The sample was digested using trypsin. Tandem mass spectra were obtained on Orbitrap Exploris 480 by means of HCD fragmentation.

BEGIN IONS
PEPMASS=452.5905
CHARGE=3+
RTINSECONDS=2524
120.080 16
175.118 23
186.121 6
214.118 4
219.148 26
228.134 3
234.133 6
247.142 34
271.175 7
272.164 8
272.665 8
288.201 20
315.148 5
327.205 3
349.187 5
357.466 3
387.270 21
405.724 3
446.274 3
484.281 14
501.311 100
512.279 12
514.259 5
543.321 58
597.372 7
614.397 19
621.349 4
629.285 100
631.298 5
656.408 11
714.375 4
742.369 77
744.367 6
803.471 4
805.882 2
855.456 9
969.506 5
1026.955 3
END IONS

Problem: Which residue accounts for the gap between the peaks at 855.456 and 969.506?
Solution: A residue mass of 114.043, that of asparagine (N), matches the observed gap of 114.050.

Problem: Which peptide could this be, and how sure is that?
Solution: VREEDLLNVIR, 90%

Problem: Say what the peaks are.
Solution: y1+ (175.118) | y2+ (288.201) | y3+ (387.270) | y4+ (501.311) | y5+ (614.397) | b4+ (514.259) | b5+ (629.285) | b5++ (315.148) | b6+ (742.369) | b7+ (855.456) | b8+ (969.506) | y2-NH3+ (271.175) | y4-NH3+ (484.281) | y5-NH3+ (597.372) | b2-NH3++ (120.080) | a6+ (714.375) | int. NV-CO (186.121) | int. NV (214.118) | int. LN (228.134)

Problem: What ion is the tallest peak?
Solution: The ion y4+ gives the peak at m/z 501.311; it corresponds to the last 4 residues (NVIR), charge 1+.

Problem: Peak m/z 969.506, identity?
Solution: m/z 969.506 is b8+: the first 8 residues (VREEDLLN), charge 1+.